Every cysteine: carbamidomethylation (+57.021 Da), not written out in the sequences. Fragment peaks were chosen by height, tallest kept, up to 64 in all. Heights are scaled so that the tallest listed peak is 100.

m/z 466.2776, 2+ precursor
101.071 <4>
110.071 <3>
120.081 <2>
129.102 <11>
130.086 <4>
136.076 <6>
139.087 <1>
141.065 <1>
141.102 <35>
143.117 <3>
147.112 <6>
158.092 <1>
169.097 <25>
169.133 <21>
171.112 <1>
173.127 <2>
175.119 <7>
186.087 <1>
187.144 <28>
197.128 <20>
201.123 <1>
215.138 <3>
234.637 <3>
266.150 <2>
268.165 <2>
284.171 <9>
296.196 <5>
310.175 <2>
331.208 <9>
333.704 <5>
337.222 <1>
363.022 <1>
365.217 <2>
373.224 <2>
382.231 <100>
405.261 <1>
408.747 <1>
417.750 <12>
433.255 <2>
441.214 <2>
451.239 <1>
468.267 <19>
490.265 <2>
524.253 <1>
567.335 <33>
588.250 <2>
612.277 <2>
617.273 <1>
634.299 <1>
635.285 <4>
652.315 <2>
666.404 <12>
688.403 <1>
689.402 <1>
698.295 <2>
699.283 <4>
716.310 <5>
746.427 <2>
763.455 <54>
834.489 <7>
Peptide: PAPVVHGVR
Estimated confidence: very high
Other possibilities: none in contention
Modifications: none | Elemental formula: C42H70N14O10 | Error: +0.8 ppm | Intensity explained: 78% | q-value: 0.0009 | Precursor neutral mass: 930.541 Da | Order taken from the database: G7-V8
Peak identities: [(382.231, "y7 2+"), (763.455, "y7"), (141.102, "a2"), (567.335, "y5"), (169.097, "b2"), (169.133, "PV-CO internal"), (197.128, "PV internal"), (468.267, "y4"), (666.404, "y6"), (417.750, "y8 2+"), (284.171, "y5 2+"), (331.208, "y3"), (175.119, "y1"), (834.489, "y8"), (333.704, "y6 2+"), (296.196, "PVV internal"), (110.071, "immonium H"), (234.637, "y4 2+"), (365.217, "b4"), (266.150, "b3"), (746.427, "y7-NH3"), (268.165, "APV internal"), (433.255, "PVVH internal"), (451.239, "y4-NH3"), (337.222, "a4"), (158.092, "y1-NH3")]

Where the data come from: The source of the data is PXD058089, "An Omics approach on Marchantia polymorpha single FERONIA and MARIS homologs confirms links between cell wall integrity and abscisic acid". The sample material stems from Marchantia polymorpha. Sample conditions: run type: fraction series; material: thallus with rhizoids; pooled conditions: Tak-1, Tak-2, Mpfer-1, Mpmri-1; extract: strong cation exchange fractionation; fraction: SCX fraction 7. Protein cleavage by trypsin. The peptide ions were fragmented by HCD; the mass spectrometer was Q Exactive Plus.